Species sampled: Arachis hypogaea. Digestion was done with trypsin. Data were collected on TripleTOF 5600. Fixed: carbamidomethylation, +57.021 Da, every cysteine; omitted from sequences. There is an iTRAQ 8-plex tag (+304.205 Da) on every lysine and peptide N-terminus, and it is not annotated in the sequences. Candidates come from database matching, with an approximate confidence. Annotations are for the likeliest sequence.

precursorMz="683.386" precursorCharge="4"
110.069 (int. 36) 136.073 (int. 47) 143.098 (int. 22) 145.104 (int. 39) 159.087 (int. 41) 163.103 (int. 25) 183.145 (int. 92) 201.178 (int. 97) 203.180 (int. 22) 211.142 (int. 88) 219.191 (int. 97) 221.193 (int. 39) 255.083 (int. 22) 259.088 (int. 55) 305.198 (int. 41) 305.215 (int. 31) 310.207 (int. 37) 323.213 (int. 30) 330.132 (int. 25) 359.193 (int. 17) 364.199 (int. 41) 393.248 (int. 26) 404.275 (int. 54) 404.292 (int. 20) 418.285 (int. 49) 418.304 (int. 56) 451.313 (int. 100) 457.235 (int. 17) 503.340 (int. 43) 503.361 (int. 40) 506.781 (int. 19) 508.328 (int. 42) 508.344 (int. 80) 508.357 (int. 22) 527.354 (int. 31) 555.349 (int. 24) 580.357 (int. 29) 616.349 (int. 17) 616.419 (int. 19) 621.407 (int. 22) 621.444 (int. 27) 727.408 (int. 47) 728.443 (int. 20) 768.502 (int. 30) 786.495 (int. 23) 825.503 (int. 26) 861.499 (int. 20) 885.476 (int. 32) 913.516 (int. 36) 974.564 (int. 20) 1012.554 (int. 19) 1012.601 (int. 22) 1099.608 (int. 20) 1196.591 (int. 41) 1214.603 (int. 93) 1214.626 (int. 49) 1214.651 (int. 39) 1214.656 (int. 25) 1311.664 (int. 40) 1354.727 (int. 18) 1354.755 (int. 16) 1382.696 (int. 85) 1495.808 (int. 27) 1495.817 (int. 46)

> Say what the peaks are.
y_1 +K at 451.31; y_2 +G at 508.34; y_4 +FL at 768.50; y_5 +G at 825.50; b_1 +L at 418.30; b_2 +H at 555.35; b_4 +GD at 727.41; b_4^2 at 364.20; b_6 +WV at 1012.55; b_6^2 at 506.78; b_8 +SD at 1214.60; b_9 +P at 1311.66; b_10 +A at 1382.70; b_11 +I at 1495.81; b_8-H2O at 1196.59; a_2 at 527.35; imm(H) at 110.07; cleaved tag at 305.22

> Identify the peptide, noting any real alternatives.
LHGDWVSDPAIPIVTGFLGK (very strong)

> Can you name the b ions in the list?
b1, b2, b4, b6, b8, b9, b10 and b11.